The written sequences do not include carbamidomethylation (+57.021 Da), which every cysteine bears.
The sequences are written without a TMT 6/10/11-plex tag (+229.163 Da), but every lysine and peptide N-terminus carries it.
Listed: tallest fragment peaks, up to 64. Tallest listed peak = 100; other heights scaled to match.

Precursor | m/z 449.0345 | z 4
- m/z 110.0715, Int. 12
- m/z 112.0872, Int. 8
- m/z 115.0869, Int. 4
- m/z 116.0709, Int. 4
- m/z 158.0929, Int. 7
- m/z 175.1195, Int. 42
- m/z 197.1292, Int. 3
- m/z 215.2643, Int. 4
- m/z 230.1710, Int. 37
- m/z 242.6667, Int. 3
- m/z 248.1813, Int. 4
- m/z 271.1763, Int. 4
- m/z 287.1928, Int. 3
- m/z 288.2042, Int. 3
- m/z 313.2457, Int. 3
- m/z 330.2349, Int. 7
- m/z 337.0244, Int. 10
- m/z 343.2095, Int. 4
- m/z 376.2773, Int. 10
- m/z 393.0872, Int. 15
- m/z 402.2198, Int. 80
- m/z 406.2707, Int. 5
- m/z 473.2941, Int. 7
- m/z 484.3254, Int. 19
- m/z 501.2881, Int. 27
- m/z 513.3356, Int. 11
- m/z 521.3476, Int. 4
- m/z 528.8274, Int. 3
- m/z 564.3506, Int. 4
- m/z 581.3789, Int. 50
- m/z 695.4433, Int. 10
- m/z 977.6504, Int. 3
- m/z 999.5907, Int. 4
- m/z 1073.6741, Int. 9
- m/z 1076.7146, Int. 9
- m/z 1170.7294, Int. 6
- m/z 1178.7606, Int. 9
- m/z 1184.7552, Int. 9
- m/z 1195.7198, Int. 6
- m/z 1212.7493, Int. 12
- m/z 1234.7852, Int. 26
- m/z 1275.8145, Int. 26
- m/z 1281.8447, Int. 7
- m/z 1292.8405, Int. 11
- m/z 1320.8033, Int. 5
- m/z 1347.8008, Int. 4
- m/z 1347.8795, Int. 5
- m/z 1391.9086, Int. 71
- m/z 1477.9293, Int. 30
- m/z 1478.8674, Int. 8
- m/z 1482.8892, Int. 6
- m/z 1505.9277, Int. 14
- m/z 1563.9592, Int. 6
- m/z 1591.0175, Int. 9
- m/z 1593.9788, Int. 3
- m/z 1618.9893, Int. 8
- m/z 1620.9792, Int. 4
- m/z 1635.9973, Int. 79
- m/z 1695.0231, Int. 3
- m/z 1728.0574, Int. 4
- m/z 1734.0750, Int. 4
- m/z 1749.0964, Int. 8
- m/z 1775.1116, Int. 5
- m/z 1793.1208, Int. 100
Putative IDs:
* GDVPTKRPPVLR	confident
Monoisotopic mass: 1792.1089 Da
Share of listed intensity explained: 64%
Bonds covered: 8 of 11
Species: Homo sapiens
Measured neutral mass: 1792.109 Da
Peaks accounted for: 175.1195 y1 +R | 288.2042 y2 +L | 484.3254 y4 +PV | 242.6667 y4++ | 581.3789 y5 +P | 1292.8405 y9 | 1391.9086 y10 +V | 287.1928 b1 +G | 402.2198 b2 +D | 501.2881 b3 +V | 528.8274 b6++ +PTK | 1212.7493 b7 +R | 1505.9277 b10 +PPV | 158.0929 y1-NH3 | 271.1763 y2-NH3 | 564.3506 y5-NH3 | 1178.7606 y8-NH3 | 1275.8145 y9-NH3 | 1195.7198 b7-NH3 | 473.2941 a3 | 1184.7552 a7 | 1477.9293 a10 | 1793.1208 precursor | 197.1292 VP internal | 112.0872 R-NH3 immonium | 230.1710 cleaved tag

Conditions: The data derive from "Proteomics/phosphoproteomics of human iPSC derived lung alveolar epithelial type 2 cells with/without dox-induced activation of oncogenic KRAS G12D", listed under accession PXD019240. In terms of species, the sample is from Homo sapiens. Conditions of this sample: strain: iPSC line with NKX2-1 GFP and SFTPC tdTomato reporters; material: iPSC-derived alveolar epithelial type 2 cells; genotype: doxycycline-inducible KRAS G12D in AAVS1; extract: whole proteome; tmt mix: doxycycline vs vehicle. The digest was prepared with trypsin. The data come from Q Exactive HF-X. Fragment m/z values are singly charged equivalents where a charge could be assigned, and as recorded otherwise.